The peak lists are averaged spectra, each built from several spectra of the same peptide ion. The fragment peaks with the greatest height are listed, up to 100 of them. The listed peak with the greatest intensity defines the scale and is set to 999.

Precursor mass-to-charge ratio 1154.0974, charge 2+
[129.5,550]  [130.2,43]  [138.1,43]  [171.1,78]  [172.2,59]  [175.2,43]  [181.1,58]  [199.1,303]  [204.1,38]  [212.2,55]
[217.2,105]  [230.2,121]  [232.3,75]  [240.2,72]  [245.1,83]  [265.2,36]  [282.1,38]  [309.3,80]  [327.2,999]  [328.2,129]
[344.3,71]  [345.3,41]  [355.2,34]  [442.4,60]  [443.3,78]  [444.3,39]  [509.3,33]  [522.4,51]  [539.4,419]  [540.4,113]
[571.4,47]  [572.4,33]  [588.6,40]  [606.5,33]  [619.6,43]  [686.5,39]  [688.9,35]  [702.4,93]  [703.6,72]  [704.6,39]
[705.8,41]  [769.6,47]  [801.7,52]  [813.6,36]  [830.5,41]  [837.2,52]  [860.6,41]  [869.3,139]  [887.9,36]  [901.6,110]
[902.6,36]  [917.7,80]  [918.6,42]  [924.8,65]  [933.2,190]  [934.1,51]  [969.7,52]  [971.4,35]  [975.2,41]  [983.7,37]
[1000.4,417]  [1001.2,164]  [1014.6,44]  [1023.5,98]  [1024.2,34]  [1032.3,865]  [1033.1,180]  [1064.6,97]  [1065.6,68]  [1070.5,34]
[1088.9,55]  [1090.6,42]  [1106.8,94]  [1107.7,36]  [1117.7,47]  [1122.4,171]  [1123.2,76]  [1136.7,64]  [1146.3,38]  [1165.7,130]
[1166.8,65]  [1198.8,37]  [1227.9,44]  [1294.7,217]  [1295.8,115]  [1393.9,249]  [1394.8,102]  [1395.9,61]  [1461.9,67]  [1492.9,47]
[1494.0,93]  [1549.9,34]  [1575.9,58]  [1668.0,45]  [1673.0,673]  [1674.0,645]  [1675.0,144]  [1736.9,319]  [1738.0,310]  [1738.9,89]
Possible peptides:
* MIPTKPM(ox)VVETFSQYPPLGR: 0.99
Share of listed intensity explained: 45% | Residues whose order the peaks leave open: M1-I2, P6-M7, P17-L18
Peak identities: {"175.2": "y1", "217.2": "a2", "232.3": "y2", "245.1": "b2", "327.2": "y3-H2O", "442.4": "y4", "443.3": "b4", "522.4": "y5-NH3", "539.4": "y5", "540.4": "y5 13C", "571.4": "b5", "702.4": "y6", "813.6": "y7-NH3", "830.5": "y7", "869.3": "y15^2", "917.7": "y8", "918.6": "y8 13C", "933.2": "y16^2", "983.7": "y17^2", "1032.3": "y18^2", "1064.6": "y9", "1065.6": "y9 13C", "1165.7": "y10", "1166.8": "y10 13C", "1294.7": "y11", "1295.8": "y11 13C", "1393.9": "y12", "1394.8": "y12 13C", "1492.9": "y13", "1736.9": "y15", "1738.0": "y15 13C"}

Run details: Organism: Zea mays. Method used for fragmentation: HCD. Fragment masses are of low resolution, good to about 0.5 m/z.